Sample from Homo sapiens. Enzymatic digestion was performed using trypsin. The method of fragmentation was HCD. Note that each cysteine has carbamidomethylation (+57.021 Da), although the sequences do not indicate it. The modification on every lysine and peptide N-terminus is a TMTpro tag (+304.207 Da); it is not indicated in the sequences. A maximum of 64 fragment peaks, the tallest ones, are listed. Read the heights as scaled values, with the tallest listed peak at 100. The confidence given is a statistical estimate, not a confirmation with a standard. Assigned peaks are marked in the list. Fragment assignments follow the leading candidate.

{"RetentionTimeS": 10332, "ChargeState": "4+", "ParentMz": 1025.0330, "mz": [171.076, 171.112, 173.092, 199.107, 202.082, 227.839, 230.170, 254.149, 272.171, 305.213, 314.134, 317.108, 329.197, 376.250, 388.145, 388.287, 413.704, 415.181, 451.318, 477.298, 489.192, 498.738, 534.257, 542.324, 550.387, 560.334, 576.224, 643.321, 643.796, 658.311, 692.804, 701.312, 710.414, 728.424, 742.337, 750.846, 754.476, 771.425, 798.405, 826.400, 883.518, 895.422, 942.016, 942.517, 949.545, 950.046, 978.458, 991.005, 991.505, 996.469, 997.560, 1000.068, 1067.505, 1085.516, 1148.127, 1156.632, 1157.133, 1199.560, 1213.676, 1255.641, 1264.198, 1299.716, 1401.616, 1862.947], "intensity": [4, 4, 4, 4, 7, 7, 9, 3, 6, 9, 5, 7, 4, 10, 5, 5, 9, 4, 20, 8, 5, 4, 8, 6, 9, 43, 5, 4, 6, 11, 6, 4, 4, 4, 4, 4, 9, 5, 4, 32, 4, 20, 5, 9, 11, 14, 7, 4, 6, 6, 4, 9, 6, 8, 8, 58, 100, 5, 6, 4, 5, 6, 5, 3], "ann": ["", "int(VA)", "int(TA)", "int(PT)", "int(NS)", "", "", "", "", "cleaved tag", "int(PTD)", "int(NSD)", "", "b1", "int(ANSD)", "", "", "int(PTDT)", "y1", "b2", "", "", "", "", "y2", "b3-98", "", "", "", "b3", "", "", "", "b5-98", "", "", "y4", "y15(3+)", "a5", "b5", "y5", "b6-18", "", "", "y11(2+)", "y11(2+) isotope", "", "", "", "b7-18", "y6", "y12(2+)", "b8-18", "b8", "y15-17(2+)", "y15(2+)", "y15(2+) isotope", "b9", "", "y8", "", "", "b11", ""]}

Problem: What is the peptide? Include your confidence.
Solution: ATT[+79.9663]PASTANSDVATIPTDTPLKEENEGFVK 0.98

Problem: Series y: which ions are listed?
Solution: y1, y2, y4, y5, y6, y8, y11, y12 and y15.

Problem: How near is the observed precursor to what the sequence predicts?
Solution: The mass error is -1.1 ppm, as the calculated m/z is 1025.0341.

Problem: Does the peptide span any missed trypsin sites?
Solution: 1 missed, following K22.

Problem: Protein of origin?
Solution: C-Jun-amino-terminal kinase-interacting protein 4 (SPAG9, O60271), residues 274 to 303.